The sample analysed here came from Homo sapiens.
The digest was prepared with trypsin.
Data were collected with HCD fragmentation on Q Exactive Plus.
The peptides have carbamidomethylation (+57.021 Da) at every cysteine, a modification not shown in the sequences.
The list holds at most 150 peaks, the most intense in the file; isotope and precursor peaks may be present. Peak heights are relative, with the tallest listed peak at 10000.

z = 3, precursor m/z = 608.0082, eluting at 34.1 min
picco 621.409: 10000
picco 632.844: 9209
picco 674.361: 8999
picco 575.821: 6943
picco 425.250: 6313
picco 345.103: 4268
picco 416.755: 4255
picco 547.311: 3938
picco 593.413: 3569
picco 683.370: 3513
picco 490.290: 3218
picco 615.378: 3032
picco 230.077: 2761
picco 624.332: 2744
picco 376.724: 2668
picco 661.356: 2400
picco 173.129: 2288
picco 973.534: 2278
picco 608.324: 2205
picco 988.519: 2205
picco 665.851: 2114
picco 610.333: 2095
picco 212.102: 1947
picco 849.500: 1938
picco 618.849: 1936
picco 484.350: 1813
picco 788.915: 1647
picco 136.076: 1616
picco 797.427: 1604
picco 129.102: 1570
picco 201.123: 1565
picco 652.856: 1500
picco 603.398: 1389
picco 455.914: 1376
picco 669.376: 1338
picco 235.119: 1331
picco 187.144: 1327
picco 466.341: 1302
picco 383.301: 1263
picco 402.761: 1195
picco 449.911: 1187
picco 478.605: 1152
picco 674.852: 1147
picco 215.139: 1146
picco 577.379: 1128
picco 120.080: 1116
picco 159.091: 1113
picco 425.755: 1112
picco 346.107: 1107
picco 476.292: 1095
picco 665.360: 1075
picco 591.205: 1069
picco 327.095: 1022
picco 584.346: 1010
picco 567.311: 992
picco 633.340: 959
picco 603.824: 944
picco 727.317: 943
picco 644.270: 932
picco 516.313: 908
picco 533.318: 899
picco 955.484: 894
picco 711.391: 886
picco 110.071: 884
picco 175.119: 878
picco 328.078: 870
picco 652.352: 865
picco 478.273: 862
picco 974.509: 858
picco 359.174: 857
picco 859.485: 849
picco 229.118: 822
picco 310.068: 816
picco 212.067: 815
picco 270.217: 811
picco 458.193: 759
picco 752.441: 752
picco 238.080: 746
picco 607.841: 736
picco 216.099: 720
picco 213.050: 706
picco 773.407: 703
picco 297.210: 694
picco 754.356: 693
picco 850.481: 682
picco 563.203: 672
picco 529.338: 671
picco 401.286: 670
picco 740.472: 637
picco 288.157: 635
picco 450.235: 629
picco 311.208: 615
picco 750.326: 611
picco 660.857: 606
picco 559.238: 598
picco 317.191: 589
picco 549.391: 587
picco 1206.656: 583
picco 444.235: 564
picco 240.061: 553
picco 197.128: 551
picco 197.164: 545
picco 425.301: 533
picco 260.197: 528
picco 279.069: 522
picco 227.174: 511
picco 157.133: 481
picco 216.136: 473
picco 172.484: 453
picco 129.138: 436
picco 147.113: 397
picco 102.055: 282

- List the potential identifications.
  SLSLSKLEDPHVDIIR
Est. probability: 99%

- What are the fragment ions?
  175.119 (y(1)); 401.286 (y(3)); 516.313 (y(4)); 615.378 (y(5)); 752.441 (y(6)); 376.724 (y(6)++); 849.500 (y(7)); 425.250 (y(7)++); 1206.656 (y(10)); 603.824 (y(10)++); 711.391 (y(12)++); 201.123 (b(2)); 288.157 (b(3)); 973.534 (b(9)); 859.485 (y(15)-NH3++); 173.129 (a(2)); 102.055 (immonium E); 110.071 (immonium H); 425.755 (y(7)++ iso1)

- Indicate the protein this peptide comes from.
  Transmembrane protein 43 (TMEM43, Q9BTV4), residues 205 to 220.

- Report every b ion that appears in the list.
  b2, b3 and b9.

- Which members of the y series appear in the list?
  y1, y3, y4, y5, y6, y7, y10 and y12.